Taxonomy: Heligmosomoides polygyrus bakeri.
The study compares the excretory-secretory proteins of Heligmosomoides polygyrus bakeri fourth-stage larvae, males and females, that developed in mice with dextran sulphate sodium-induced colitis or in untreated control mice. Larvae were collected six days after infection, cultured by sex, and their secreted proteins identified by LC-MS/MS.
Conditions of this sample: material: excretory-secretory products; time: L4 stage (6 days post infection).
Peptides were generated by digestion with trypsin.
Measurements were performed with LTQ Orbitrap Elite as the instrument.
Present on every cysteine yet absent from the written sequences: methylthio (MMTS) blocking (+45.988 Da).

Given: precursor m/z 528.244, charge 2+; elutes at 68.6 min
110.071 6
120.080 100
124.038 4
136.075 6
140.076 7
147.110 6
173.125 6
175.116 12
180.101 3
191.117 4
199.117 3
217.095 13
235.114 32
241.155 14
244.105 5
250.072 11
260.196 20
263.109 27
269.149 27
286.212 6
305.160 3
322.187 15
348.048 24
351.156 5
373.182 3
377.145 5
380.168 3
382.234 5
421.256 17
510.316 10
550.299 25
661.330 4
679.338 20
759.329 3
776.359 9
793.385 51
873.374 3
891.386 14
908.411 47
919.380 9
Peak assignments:
322.187,y(2)
421.256,y(3)
550.299,y(4)
679.338,y(5)
793.385,y(6)
908.411,y(7)
377.145,b(3)
305.160,y(2)-NH3
661.330,y(5)-H2O
776.359,y(6)-NH3
891.386,y(7)-NH3
120.080,imm F
Top candidate: FDNEEVFR
Estimated probability: 99%
Modifications: none; Molecular formula: C47H66N12O16; Theoretical neutral mass: 1054.4720 Da; Explained intensity: 53%; Neutral mass: 1054.473 Da; Specificity: one end was not made by the enzyme; Order not shown by the fragments: F7-R8